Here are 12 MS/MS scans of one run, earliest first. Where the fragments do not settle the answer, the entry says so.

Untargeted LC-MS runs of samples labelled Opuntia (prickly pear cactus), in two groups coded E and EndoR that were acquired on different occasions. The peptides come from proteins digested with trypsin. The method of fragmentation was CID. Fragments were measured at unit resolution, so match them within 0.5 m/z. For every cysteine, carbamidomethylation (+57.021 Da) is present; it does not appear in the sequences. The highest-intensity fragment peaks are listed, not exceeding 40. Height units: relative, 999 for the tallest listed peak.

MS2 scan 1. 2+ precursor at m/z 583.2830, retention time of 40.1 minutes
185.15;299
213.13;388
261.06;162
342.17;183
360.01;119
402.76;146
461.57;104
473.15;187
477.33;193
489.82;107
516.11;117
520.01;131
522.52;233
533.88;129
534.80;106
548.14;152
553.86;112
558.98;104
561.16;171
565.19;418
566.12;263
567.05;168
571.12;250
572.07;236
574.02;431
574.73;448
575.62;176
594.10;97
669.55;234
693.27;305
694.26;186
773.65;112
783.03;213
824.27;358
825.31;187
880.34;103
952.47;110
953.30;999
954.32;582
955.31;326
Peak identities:
  360.01 y3
  693.27 y6
  824.27 y7
  953.30 y8
  477.33 y8^2
  533.88 y9^2
  213.13 b2
  342.17 b3
  473.15 b4
  561.16 y5-NH3
  185.15 a2
  574.02 p-H2O^2
  825.31 y7+i
  954.32 y8+i
Call: VLEMDSMNVK
Estimated confidence: firm, 99%
PTMs: none
Chemical formula: C48H84N12O17S2
Monoisotopic mass: 1164.5519 Da
Mass error: -0.4 ppm
Intensity explained: 48%
Precursor neutral mass: 1164.551 Da

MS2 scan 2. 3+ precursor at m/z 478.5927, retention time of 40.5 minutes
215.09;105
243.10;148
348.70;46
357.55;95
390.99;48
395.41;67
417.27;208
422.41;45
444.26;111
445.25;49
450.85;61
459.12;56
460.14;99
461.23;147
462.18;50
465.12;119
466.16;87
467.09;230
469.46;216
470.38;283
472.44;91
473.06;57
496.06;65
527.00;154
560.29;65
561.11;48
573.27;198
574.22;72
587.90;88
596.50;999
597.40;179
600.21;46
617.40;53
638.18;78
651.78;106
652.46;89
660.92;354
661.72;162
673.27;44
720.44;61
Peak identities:
  444.26 y4
  573.27 y5
  720.44 y6
  596.50 y10^2
  660.92 y11^2
  357.55 b6^2
  215.09 a2
  574.22 y5+i
Call: IENKNDFELALK
Estimated confidence: firm, 99%
PTMs: none
Chemical formula: C64H104N16O21
Monoisotopic mass: 1432.7562 Da
Mass error: +0.1 ppm
Intensity explained: 38%
Precursor neutral mass: 1432.756 Da

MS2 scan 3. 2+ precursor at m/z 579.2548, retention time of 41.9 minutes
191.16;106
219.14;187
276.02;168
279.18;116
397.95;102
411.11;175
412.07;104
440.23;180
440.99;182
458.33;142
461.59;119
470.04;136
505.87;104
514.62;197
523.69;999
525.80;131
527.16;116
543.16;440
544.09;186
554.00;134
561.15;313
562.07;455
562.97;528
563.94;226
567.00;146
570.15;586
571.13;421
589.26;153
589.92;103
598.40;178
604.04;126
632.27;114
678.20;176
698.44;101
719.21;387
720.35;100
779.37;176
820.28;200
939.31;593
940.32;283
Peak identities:
  604.04 y4
  719.21 y5
  939.31 y7
  470.04 y7^2
  505.87 y8^2
  219.14 b2
  276.02 b3
  554.00 b5
  191.16 a2
  570.15 p-H2O^2
  720.35 y5+i
  940.32 y7+i
Call: FAGYDNWER
Estimated confidence: firm, 98%
PTMs: none
Chemical formula: C53H68N14O16
Monoisotopic mass: 1156.4938 Da
Mass error: +1.1 ppm
Intensity explained: 31%
Precursor neutral mass: 1156.495 Da

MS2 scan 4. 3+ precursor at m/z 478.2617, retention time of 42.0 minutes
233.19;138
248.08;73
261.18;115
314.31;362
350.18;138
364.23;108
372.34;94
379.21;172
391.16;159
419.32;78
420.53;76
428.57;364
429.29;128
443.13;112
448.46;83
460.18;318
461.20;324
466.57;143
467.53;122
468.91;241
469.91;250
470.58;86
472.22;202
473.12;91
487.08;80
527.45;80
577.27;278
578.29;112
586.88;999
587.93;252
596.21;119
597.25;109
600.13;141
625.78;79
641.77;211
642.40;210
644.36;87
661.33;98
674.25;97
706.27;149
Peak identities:
  248.08 y2
  379.21 y3
  577.27 y5
  706.27 y6
  364.23 b7^2
  428.57 b8^2
  460.18 y4-H2O
  461.20 y4-NH3
  578.29 y5+i
Call: ALKGDELEVVMTK
Estimated confidence: good, 90%
PTMs: none
Chemical formula: C62H109N15O21S
Monoisotopic mass: 1431.7643 Da
Mass error: -0.7 ppm
Intensity explained: 27%
Precursor neutral mass: 1431.763 Da

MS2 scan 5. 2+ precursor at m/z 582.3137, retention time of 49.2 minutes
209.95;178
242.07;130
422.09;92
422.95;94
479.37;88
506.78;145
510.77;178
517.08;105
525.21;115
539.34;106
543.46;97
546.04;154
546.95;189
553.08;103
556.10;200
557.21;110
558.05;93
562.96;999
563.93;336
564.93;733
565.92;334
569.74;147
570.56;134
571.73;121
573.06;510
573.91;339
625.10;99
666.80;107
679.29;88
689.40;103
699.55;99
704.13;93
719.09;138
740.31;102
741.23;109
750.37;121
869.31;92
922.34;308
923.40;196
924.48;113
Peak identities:
  564.93 y5
  679.29 y6
  922.34 y8
  242.07 b2
  573.06 p-H2O^2
  565.92 y5+i
  923.40 y8+i
Call: LQGWNAYLAK
Estimated confidence: good, 90%
PTMs: none
Chemical formula: C55H82N14O14
Monoisotopic mass: 1162.6135 Da
Mass error: -0.6 ppm
Intensity explained: 30%
Precursor neutral mass: 1162.613 Da

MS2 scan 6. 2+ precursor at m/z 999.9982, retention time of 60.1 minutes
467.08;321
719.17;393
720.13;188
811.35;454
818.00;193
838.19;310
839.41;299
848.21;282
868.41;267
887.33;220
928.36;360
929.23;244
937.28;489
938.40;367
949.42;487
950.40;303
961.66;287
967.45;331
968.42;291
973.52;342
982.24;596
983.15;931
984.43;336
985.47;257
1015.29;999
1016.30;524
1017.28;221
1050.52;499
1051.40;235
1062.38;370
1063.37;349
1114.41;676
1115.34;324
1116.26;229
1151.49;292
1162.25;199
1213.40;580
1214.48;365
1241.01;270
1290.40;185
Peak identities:
  719.17 y7
  848.21 y8
  949.42 y9
  1062.38 y10
  1290.40 y12
  467.08 b4
  838.19 b7
  937.28 b8
  1050.52 b9
  1151.49 b10
  720.13 y7+i
  938.40 b8+i
  950.40 y9+i
  1051.40 b9+i
Call: SHEILEEVITESDEGALK
Estimated confidence: good, 90%
PTMs: none
Chemical formula: C85H139N21O34
Monoisotopic mass: 1997.9793 Da
Mass error: +1.3 ppm
Intensity explained: 32%
Precursor neutral mass: 1997.982 Da

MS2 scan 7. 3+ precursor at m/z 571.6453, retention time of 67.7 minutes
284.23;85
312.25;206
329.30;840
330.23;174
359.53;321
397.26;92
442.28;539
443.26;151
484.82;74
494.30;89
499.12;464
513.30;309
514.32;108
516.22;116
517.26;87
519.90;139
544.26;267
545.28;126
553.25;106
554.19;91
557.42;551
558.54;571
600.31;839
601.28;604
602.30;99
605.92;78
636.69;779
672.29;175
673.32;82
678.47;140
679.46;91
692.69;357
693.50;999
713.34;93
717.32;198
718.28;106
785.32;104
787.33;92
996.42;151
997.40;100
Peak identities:
  329.30 y3
  442.28 y4
  513.30 y5
  717.32 y7
  557.42 y11^2
  600.31 b5
  996.42 b9
  499.12 b9^2
  636.69 b12^2
  692.69 b13^2
  312.25 y3-NH3
  553.25 y6-NH3
  443.26 y4+i
  514.32 y5+i
  718.28 y7+i
  997.40 b9+i
Call: KEWGVPADLFGALPGR
Estimated confidence: good, 90%
PTMs: none
Chemical formula: C80H121N21O21
Monoisotopic mass: 1711.9046 Da
Mass error: +5.5 ppm
Intensity explained: 55%
Precursor neutral mass: 1711.914 Da

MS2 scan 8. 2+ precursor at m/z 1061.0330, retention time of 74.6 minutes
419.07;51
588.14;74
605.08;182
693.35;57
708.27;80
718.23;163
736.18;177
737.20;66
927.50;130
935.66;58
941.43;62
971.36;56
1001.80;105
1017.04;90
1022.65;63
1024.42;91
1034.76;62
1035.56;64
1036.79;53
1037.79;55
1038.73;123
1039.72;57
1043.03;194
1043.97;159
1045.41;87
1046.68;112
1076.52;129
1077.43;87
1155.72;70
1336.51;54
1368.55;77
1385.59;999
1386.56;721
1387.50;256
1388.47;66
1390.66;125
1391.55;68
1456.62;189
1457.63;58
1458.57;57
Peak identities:
  1076.52 y10
  1385.59 y13
  693.35 y13^2
  1456.62 y14
  736.18 b7
  1045.41 b10
  718.23 b7-H2O
  419.07 a4
  708.27 a7
  737.20 b7+i
  1077.43 y10+i
  1386.56 y13+i
  1457.63 y14+i
Call: FEGISMAPPDPILGVSEAYK
Estimated confidence: tentative, 60%
Precursor neutral mass: 2120.051 Da

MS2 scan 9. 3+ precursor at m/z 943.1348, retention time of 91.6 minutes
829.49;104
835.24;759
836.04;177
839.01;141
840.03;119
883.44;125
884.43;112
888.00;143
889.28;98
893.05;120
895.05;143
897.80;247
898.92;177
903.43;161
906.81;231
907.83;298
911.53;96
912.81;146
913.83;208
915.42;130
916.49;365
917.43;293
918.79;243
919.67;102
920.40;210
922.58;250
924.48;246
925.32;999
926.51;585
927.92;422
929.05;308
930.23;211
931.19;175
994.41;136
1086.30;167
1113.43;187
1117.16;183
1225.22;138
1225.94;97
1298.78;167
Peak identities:
  1086.30 y9
  835.24 y15^2
  1225.22 b22^2
  1298.78 b23^2
Call: SVLGWKPEFDLVEGLADSYNLDFGR
Estimated confidence: good, 90%
PTMs: none
Chemical formula: C130H191N31O40
Monoisotopic mass: 2826.3865 Da
Mass error: -1.4 ppm
Intensity explained: 13%
Precursor neutral mass: 2826.383 Da

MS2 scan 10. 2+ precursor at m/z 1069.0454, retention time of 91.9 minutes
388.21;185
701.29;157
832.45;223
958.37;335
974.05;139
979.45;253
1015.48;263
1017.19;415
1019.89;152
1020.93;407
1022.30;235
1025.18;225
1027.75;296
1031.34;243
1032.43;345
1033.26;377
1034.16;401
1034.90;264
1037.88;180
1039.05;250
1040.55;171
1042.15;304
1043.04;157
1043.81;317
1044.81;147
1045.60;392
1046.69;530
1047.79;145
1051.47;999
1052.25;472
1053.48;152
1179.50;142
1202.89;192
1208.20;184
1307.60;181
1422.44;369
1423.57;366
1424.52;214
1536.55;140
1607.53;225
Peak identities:
  388.21 y3
  701.29 y6
  958.37 y9
  1307.60 y12
  1422.44 y13
  1032.43 b10
  1179.50 b11
  1423.57 y13+i
Call: SSLGWAIDSDFGSLEALIQK
Estimated confidence: good, 90%
PTMs: none
Chemical formula: C96H149N23O32
Monoisotopic mass: 2136.0739 Da
Mass error: +1.1 ppm
Intensity explained: 19%
Precursor neutral mass: 2136.076 Da

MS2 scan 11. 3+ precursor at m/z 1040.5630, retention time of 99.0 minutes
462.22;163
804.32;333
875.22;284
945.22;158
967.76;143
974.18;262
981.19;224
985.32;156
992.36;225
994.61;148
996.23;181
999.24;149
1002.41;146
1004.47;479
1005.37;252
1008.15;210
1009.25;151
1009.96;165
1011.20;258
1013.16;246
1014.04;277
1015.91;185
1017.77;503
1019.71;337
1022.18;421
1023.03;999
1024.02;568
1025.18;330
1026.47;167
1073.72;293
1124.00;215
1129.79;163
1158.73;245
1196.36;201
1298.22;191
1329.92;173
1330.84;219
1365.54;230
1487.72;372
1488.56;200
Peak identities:
  462.22 y4
  804.32 y7
  875.22 y8
  974.18 y9
  981.19 b21^2
  1073.72 b23^2
  1329.92 b28^2
  1365.54 b29^2
  1487.72 b31^2
  1008.15 b22-H2O^2
  1158.73 b25^2 or y11
Call: AGVAGAVPIPSDEEGKEAVIAALVANVEAMIK
Estimated confidence: tentative, 60%
Precursor neutral mass: 3118.667 Da

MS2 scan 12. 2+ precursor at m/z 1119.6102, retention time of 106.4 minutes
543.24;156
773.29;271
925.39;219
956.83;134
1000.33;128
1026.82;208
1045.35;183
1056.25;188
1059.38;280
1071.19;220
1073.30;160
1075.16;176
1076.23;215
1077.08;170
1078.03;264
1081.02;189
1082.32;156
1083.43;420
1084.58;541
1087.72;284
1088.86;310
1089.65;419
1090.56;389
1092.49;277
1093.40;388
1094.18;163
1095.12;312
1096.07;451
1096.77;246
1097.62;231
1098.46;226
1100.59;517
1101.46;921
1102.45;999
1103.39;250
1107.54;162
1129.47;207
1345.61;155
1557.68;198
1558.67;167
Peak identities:
  543.24 y4
  773.29 y6
  1557.68 y13
  925.39 b9
  1107.54 b11-H2O
  1558.67 y13+i
Call: (pyro)-QTLAGLNPFSIQLVTEWPIK
Estimated confidence: good, 90%
PTMs: cyclisation to pyroglutamate on the N-terminus
Chemical formula: C106H164N24O29
Monoisotopic mass: 2237.2096 Da
Mass error: -1.7 ppm
Intensity explained: 10%
Precursor neutral mass: 2237.206 Da